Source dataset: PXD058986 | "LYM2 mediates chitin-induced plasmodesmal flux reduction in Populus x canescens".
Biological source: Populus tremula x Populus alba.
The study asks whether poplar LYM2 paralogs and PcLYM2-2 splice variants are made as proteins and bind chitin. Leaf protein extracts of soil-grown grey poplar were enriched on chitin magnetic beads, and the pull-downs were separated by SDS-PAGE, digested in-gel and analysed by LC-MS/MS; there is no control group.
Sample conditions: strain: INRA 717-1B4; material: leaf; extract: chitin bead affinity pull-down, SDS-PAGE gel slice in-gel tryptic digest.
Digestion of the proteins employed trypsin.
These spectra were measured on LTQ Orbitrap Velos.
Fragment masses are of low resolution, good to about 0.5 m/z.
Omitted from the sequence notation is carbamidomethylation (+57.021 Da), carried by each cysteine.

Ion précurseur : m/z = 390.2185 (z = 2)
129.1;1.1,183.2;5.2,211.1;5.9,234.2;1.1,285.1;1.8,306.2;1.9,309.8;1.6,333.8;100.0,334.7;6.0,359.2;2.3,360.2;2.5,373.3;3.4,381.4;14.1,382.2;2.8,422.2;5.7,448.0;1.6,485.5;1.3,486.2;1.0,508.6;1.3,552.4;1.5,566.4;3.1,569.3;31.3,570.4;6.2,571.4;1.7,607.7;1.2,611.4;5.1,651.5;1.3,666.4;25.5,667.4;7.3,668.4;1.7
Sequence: LPFSTSK (0.70); or IPFSTSK (0.25)
The sequence fits with Ile and with Leu.
Peaks accounted for, taking the likeliest candidate: 183.2 [a2] | 211.1 [b2] | 333.8 [y6^2+] | 381.4 [precursor-H2O^2+] | 422.2 [y4] | 569.3 [y5] | 570.4 [y5 13C] | 666.4 [y6] | 667.4 [y6 13C]